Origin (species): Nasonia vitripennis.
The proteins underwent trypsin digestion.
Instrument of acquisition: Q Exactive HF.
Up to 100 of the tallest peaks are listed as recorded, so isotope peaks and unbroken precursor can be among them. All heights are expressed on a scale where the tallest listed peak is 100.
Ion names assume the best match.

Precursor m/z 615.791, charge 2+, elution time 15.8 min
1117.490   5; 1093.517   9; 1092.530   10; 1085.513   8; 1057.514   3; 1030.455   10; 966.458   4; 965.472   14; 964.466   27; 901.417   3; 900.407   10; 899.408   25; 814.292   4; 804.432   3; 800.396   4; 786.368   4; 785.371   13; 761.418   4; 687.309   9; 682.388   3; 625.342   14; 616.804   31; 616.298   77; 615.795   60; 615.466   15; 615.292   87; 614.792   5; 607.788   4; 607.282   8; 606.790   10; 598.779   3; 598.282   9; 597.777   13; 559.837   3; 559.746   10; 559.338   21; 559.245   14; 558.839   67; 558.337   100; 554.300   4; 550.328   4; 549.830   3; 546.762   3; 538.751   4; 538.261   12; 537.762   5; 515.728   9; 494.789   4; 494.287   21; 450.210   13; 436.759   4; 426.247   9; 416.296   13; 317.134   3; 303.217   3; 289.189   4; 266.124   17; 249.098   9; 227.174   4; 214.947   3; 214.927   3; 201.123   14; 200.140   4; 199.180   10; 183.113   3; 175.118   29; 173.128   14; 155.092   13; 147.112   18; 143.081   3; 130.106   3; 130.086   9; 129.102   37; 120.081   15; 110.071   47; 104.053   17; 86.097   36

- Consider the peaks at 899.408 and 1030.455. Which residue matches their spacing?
  The gap amounts to 131.047; the matching residue is methionine (M) at residue mass 131.040.

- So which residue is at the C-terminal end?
  It is lysine (K).

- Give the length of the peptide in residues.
  The peptide is 11 residues long.

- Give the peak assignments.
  {"147.11": "y1+", "289.19": "y3+", "426.25": "y4+", "554.30": "y5+", "625.34": "y6+", "785.37": "y7+", "899.41": "y8+", "450.21": "y8++", "1030.46": "y9+", "515.73": "y9++", "1117.49": "y10+", "559.25": "y10++", "201.12": "b2+", "129.10": "y1-H2O+", "130.09": "y1-NH3+", "200.14": "y2-H2O+", "183.11": "b2-H2O+", "173.13": "a2+", "606.79": "parent-H2O++", "607.28": "parent-NH3++", "143.08": "AA internal", "266.12": "QH internal", "86.10": "immonium L/I", "104.05": "immonium M", "110.07": "immonium H", "130.11": "y1-H2O+ isotope", "559.75": "y10++ isotope", "607.79": "parent-NH3++ isotope", "786.37": "y7+ isotope", "900.41": "y8+ isotope", "901.42": "y8+ 2nd isotope"}

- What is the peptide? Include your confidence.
  LSMNC(+57.02)AQHAAK
Probability: 0.99

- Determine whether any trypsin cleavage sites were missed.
  There are none.

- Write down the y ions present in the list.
  y1, y3, y4, y5, y6, y7, y8, y9 and y10.